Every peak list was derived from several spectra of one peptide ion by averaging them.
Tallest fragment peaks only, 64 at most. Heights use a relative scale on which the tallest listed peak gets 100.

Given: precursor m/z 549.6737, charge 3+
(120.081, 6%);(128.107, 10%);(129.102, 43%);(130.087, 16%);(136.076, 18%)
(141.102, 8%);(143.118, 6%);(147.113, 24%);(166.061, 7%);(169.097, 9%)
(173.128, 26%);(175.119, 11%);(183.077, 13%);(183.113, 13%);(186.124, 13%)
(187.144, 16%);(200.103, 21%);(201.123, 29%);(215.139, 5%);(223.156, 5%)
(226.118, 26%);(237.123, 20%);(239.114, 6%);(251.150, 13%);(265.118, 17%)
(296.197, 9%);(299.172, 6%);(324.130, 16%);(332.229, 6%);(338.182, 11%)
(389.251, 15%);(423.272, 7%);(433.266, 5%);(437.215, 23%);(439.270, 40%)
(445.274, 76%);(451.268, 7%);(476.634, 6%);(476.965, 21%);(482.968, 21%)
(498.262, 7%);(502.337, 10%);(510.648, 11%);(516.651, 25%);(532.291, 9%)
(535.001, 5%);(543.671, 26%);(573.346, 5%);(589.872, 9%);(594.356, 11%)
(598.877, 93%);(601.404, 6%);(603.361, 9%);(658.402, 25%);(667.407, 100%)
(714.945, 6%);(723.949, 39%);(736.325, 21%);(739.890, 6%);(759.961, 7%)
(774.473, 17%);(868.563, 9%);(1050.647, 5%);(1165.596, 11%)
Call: VTIHTARPGIVIGKKG
Estimated confidence: confident, 99%
Modified residues: none; Molecular formula: C74H131N23O19; Calculated mass: 1645.9992 Da; Matched intensity: 57%; Protein's organism: Escherichia coli; Residues whose order the peaks leave open: T5-R7, P8-I10, K14-G16
Fragment ions:
173.128  a2
183.113  b2-H2O
186.124  y2-H2O
187.144  int TI-CO
201.123  b2
215.139  int TI
223.156  int IH-CO
239.114  int HT
251.150  int IH
296.197  b3-H2O
332.229  y3
389.251  y4
423.272  a4
445.274  y13^3
451.268  b4
482.968  y14^3
502.337  y5
516.651  y15^3
543.671  precursor-H2O^3
573.346  b11^2
589.872  y12-H2O^2
598.877  y12^2
601.404  y6
658.402  b13^2
667.407  y13^2
714.945  y14-H2O^2
723.949  y14^2
774.473  y15^2
868.563  y9

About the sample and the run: The sample is from Escherichia coli. Ions fragmented via HCD.